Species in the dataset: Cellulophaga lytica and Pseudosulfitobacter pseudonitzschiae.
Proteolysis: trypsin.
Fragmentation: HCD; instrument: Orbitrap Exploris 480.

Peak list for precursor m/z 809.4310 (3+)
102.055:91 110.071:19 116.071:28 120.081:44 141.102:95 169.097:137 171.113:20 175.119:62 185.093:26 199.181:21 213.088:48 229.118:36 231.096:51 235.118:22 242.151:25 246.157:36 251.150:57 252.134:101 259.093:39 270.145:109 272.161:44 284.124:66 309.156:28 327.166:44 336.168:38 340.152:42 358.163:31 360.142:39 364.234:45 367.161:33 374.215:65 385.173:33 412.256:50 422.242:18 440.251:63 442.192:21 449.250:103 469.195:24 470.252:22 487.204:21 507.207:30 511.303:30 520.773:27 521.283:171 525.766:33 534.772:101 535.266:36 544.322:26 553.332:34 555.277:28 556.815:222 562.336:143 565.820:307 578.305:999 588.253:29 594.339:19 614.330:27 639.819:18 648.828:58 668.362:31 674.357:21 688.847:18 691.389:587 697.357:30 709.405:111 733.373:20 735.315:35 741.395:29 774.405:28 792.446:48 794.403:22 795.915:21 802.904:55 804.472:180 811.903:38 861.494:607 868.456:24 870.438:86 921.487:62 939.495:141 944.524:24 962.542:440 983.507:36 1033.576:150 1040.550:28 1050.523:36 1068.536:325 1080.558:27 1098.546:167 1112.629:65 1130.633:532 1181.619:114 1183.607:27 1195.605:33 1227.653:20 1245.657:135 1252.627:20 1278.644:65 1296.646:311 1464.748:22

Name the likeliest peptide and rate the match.
TPHLIFTEEIDPATGLLGFQAR
Chance of being right: 99%
Alternatives: -

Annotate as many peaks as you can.
Imm-E 102.055; Imm-H 110.071; Imm-F 120.081; int. PA-CO 141.102; int. PA 169.097; a2 171.113; y1 175.119; int. DP-CO 185.093; int. DP 213.088; int. ID 229.118; int. TE 231.096; int. PH 235.118; y2 246.157; int. HL 251.150; int. PAT-H2O 252.134; int. EE 259.093; int. PAT 270.145; int. TGL 272.161; int. DPA 284.124; int. PATG 327.166; b3 336.168; int. EID-H2O 340.152; int. EID 358.163; int. TEE 360.142; int. HLI 364.234; y3 374.215; int. DPAT 385.173; int. PATGL 440.251; b4 449.250; b8 2+ 470.252; int. EEID 487.204; int. FTEE 507.207; int. HLIF 511.303; y4 521.283; b9-H2O 2+ 525.766; b9 2+ 534.772; b5-H2O 544.322; int. PATGLL 553.332; y11-H2O 2+ 556.815; b5 562.336; y11 2+ 565.820; y5 578.305; y12-H2O 2+ 614.330; b11-H2O 2+ 639.819; b11 2+ 648.828; y6-NH3 674.357; y6 691.389; b12 2+ 697.357; b6 709.405; b7-H2O 792.446; b15-H2O 2+ 802.904; y7 804.472; b15 2+ 811.903; y8 861.494; b16 2+ 868.456; b8-H2O 921.487; b8 939.495; y9-H2O 944.524; y9 962.542; y10 1033.576; b9-H2O 1050.523; b9 1068.536; y11-H2O 1112.629; y11 1130.633; b10 1181.619; y12-H2O 1227.653; y12 1245.657; b11-H2O 1278.644; b11 1296.646; b13 1464.748